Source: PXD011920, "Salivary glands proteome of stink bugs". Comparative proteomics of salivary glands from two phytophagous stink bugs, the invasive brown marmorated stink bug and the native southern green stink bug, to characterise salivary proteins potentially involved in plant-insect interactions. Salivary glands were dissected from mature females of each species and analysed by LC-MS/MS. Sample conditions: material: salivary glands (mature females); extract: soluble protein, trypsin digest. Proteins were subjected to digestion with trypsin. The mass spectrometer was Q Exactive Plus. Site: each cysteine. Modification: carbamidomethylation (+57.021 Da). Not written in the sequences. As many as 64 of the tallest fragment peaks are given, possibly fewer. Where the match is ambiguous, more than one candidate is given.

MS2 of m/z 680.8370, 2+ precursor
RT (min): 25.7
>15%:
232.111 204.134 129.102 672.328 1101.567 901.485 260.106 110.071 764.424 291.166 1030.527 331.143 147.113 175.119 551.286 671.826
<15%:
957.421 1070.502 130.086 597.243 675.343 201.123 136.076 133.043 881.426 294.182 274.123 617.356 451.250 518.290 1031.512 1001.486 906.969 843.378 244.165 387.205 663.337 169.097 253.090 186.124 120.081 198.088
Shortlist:
1) CVAEHFVNLSGK (prob. 99%)
Precursor error: -0.8 ppm
Intensity explained: 84%
Order not shown by the fragments: C1-V2
Fragment assignments: 110.071 -> imm H, 120.081 -> imm F, 129.102 -> y_1-H2O, 130.086 -> y_1-NH3, 133.043 -> a_1, 147.113 -> y_1, 186.124 -> y_2-H2O, 201.123 -> int. LS, 204.134 -> y_2, 232.111 -> a_2, 260.106 -> b_2, 291.166 -> y_3, 331.143 -> b_3, 451.250 -> y_8(2+), 518.290 -> y_5, 551.286 -> y_10(2+), 597.243 -> b_5, 617.356 -> y_6, 671.826 -> precursor-H2O(2+), 672.328 -> precursor-NH3(2+), 764.424 -> y_7, 843.378 -> b_7, 901.485 -> y_8, 957.421 -> b_8, 1030.527 -> y_9, 1070.502 -> b_9, 1101.567 -> y_10